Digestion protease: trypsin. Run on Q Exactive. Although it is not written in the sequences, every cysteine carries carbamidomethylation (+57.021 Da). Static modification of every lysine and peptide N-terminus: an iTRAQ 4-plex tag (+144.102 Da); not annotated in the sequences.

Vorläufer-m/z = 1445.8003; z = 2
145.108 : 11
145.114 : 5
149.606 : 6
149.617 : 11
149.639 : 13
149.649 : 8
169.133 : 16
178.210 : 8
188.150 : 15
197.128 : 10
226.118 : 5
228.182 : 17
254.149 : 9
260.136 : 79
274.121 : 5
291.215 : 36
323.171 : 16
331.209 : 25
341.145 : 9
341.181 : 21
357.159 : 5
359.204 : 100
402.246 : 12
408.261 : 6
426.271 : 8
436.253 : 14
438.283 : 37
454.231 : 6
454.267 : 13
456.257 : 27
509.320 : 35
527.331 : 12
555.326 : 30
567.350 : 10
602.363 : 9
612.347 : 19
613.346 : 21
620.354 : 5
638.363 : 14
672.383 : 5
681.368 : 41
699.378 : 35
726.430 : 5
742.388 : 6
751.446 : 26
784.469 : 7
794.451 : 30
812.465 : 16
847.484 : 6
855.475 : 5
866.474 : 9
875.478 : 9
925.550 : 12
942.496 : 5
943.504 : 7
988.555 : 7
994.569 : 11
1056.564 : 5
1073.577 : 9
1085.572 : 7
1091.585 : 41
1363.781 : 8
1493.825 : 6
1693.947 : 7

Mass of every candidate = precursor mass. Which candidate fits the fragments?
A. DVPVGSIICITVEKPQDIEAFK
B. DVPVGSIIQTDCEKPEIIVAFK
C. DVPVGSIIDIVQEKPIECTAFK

A - DVPVGSIICITVEKPQDIEAFK. b and y ions matched to peaks: 17 for A, 12 for B and 11 for C.

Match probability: 0.99
What each peak is:
291.215: y1
438.283: y2
509.320: y3
638.363: y4
751.446: y5
866.474: y6
1091.585: y8
1363.781: y9
260.136: b1
359.204: b2
456.257: b3
555.326: b4
612.347: b5
699.378: b6
812.465: b7
925.550: b8
1085.572: b9
620.354: y4-H2O
1073.577: y8-H2O
681.368: b6-H2O
794.451: b7-H2O
331.209: a2
527.331: a4
784.469: a7
169.133: int(VP-CO)
197.128: int(VP)
226.118: int(PQ)
254.149: int(PVG)
274.121: int(IC)
341.145: int(PQD)
341.181: int(PVGS)
402.246: int(EK)
454.231: int(PQDI)
454.267: int(PVGSI)
567.350: int(PVGSII)
602.363: int(TVEK)
613.346: int(KPQD)
145.108: intact tag